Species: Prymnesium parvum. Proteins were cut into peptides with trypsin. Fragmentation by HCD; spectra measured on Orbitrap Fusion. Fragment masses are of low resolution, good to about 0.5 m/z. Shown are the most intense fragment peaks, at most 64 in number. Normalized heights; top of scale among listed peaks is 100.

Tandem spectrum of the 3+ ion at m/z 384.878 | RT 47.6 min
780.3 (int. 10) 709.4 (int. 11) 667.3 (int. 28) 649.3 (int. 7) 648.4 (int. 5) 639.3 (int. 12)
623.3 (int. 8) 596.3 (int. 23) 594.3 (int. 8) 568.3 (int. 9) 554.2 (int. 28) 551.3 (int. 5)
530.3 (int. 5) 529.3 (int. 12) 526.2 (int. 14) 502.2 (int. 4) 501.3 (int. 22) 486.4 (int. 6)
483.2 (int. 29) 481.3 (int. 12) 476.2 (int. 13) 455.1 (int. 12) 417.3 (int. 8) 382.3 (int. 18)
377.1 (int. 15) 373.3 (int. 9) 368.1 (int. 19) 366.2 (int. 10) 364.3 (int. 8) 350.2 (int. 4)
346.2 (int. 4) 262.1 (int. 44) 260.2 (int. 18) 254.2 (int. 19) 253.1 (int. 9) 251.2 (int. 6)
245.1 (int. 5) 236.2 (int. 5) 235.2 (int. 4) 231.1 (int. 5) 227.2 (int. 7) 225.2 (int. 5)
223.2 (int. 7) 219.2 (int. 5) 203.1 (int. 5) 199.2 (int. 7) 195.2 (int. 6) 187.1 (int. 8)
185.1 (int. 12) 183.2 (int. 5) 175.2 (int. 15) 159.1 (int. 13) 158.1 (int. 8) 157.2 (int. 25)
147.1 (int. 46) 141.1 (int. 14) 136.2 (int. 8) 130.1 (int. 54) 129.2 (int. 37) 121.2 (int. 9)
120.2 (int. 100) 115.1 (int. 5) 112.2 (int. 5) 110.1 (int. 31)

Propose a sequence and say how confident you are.
LADDDHIIIK, high

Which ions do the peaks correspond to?
H immonium: 110.1
y1-H2O: 129.2
y1-NH3: 130.1
y1: 147.1
a2: 157.2
b2: 185.1
y3^2+: 187.1
y2: 260.2
y3: 373.3
y4: 486.4
y5: 623.3
b6-H2O: 649.3
b6: 667.3
b7: 780.3

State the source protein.
T-complex protein 1 subunit alpha (AB1Y20_007329, A0AB34IV01), residues 360 to 369.

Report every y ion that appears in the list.
y1, y2, y3, y4 and y5.

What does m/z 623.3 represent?
At m/z 623.3: y5, corresponding to the last 5 residues (HIIIK), charge 1+.